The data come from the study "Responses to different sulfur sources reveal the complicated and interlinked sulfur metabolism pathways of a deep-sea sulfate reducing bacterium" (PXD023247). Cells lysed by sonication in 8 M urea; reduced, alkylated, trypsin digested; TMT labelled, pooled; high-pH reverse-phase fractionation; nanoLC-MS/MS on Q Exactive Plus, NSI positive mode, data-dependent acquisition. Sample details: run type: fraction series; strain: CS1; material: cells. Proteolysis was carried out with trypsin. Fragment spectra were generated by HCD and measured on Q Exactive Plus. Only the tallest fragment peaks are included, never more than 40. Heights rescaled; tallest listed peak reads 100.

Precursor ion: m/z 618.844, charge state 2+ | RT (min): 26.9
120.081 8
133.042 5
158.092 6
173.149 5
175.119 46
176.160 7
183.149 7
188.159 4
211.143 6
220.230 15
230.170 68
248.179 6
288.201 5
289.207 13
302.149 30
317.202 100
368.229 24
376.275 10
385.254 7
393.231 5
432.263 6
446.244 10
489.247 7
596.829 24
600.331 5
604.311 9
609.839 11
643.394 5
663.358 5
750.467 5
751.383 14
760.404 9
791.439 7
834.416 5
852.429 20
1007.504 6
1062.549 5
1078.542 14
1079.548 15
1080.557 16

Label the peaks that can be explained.
175.119 is y1; 288.201 is y2; 385.254 is y3; 791.439 is y7; 317.202 is b1; 446.244 is b2; 604.311 is b4; 751.383 is b5; 852.429 is b6; 158.092 is y1-17; 368.229 is y3-17; 834.416 is b6-18; 289.207 is a1; 609.839 is precursor-18^2; 183.149 is internal PL-28; 211.143 is internal PL; 120.081 is immonium F; 230.170 is tag ion

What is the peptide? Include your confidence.
[+229.1629]-SESAFTPLR - 99%

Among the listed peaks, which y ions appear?
y1, y2, y3 and y7.